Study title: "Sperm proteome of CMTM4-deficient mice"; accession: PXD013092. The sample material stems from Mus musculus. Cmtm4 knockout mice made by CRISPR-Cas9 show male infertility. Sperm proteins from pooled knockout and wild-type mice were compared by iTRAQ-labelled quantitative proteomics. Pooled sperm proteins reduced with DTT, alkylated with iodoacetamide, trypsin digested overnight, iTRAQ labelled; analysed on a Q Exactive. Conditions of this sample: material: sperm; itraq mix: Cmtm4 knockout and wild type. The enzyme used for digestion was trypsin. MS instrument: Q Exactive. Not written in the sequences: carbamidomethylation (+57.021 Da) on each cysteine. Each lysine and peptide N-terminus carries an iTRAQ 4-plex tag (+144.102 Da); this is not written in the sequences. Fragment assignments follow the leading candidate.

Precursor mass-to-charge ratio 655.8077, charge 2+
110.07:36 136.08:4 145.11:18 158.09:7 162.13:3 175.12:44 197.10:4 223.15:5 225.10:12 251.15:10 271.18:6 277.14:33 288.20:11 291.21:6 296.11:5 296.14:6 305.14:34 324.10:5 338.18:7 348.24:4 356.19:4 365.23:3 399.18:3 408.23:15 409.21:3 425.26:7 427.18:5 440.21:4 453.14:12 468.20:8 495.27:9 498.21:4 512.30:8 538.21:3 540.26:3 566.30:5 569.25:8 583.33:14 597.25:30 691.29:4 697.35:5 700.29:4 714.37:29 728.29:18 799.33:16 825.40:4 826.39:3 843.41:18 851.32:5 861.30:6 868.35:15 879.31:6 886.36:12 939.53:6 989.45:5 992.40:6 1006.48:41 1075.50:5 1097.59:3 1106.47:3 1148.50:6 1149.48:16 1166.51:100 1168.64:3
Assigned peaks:
* 110.07 = H immonium
* 136.08 = Y immonium
* 145.11 = whole tag
* 158.09 = y1-NH3
* 175.12 = y1
* 197.10 = internal-SH-CO
* 223.15 = internal-HL-CO
* 225.10 = internal-SH
* 251.15 = internal-HL
* 271.18 = y2-NH3
* 277.14 = a1
* 288.20 = y2
* 296.14 = internal-ASH
* 305.14 = b1
* 338.18 = internal-SHL
* 408.23 = y3-NH3
* 425.26 = y3
* 427.18 = internal-MASH
* 440.21 = a2
* 468.20 = b2
* 495.27 = y4-NH3
* 512.30 = y4
* 566.30 = y5-NH3
* 569.25 = a3
* 583.33 = y5
* 597.25 = b3
* 697.35 = y6-NH3
* 700.29 = a4
* 714.37 = y6
* 728.29 = b4
* 799.33 = b5
* 825.40 = y7-H2O
* 826.39 = y7-NH3
* 843.41 = y7
* 868.35 = b6-H2O
* 886.36 = b6
* 989.45 = y8-NH3
* 1006.48 = y8
Top candidate: CYEMASHLR
Estimated probability: 99%
Molecular formula: C52[13C]3H87N16[15N]O16S2; Share of listed intensity explained: 70%; Cleavages seen: 8 of 8; Taxon: Mus musculus; Measured neutral mass: 1309.601 Da; Residues whose order the peaks leave open: none